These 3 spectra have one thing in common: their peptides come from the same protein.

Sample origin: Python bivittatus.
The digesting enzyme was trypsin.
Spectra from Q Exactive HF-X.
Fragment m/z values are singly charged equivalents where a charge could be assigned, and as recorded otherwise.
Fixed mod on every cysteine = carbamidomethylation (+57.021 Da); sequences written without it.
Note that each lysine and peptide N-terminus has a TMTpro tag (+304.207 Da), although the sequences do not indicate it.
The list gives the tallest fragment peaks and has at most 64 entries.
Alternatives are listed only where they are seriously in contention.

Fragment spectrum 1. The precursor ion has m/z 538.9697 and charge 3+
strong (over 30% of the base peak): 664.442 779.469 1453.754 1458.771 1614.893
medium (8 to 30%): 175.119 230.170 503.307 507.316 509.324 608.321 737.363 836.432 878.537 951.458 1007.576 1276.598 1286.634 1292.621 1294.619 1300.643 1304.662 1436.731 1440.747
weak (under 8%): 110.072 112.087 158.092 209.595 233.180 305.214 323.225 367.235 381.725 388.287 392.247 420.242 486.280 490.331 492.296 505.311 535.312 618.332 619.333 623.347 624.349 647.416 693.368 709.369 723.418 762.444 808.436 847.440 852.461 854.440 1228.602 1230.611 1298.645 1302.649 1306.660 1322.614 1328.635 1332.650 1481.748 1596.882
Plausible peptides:
  STDEVDGKR (prob. 0.99)
Peak annotations: 175.119 [y1]; 664.442 [y3]; 779.469 [y4]; 878.537 [y5]; 1007.576 [y6]; 392.247 [b1]; 608.321 [b3]; 737.363 [b4]; 836.432 [b5]; 951.458 [b6]; 158.092 [y1-NH3]; 647.416 [y3-NH3]; 762.444 [y4-NH3]; 381.725 [y4-NH3²⁺]; 709.369 [a4]; 808.436 [a5]; 1614.893 [precursor]; 112.087 [Imm-R-NH3]; 305.214 [intact tag]

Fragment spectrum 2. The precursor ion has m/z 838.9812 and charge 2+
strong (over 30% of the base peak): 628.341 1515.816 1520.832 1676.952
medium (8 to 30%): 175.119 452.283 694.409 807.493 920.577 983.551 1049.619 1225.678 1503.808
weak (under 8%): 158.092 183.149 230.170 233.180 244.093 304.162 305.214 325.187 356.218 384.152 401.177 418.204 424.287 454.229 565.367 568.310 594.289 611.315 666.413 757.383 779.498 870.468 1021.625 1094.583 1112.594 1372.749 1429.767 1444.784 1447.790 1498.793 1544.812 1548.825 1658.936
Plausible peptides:
  FLELLEPLNER (prob. 0.99)
Peak annotations: 175.119 [y1]; 304.162 [y2]; 418.204 [y3]; 628.341 [y5]; 757.383 [y6]; 870.468 [y7]; 983.551 [y8]; 1112.594 [y9]; 1225.678 [y10]; 452.283 [b1]; 565.367 [b2]; 694.409 [b3]; 807.493 [b4]; 920.577 [b5]; 1049.619 [b6]; 158.092 [y1-NH3]; 401.177 [y3-NH3]; 611.315 [y5-NH3]; 1094.583 [y9-H2O]; 424.287 [a1]; 666.413 [a3]; 779.498 [a4]; 1021.625 [a6]; 1676.952 [precursor]; 325.187 [int PLN]; 356.218 [int LEL]; 454.229 [int EPLN]; 305.214 [intact tag]

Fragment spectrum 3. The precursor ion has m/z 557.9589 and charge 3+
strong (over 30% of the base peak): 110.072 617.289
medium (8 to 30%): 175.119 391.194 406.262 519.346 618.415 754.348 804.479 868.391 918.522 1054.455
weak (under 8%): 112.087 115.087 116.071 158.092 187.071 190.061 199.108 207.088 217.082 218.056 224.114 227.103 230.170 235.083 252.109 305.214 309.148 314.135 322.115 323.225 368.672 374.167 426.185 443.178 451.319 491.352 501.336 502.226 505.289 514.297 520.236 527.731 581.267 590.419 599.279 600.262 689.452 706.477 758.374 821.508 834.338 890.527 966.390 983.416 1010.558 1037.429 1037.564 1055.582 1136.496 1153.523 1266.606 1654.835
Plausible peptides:
  TLVADNHPESER (prob. 0.99)
Peak annotations: 175.119 [y1]; 391.194 [y3]; 520.236 [y4]; 617.289 [y5]; 309.148 [y5²⁺]; 754.348 [y6]; 868.391 [y7]; 983.416 [y8]; 1054.455 [y9]; 527.731 [y9²⁺]; 1153.523 [y10]; 1266.606 [y11]; 406.262 [b1]; 519.346 [b2]; 618.415 [b3]; 689.452 [b4]; 804.479 [b5]; 918.522 [b6]; 1055.582 [b7]; 158.092 [y1-NH3]; 374.167 [y3-NH3]; 502.226 [y4-H2O]; 252.109 [y4-NH3²⁺]; 599.279 [y5-H2O]; 600.262 [y5-NH3]; 368.672 [y6-H2O²⁺]; 426.185 [y7-NH3²⁺]; 966.390 [y8-NH3]; 1037.429 [y9-NH3]; 1136.496 [y10-NH3]; 501.336 [b2-H2O]; 1037.564 [b7-H2O]; 491.352 [a2]; 590.419 [a3]; 890.527 [a6]; 187.071 [int AD]; 199.108 [int PE-CO]; 217.082 [int ES]; 227.103 [int PE]; 314.135 [int PES]; 443.178 [int PESE]; 110.072 [Imm-H]; 112.087 [Imm-R-NH3]; 305.214 [intact tag]

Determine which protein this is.
Spectrin beta chain (LOC103066834, A0A9F2N7W4).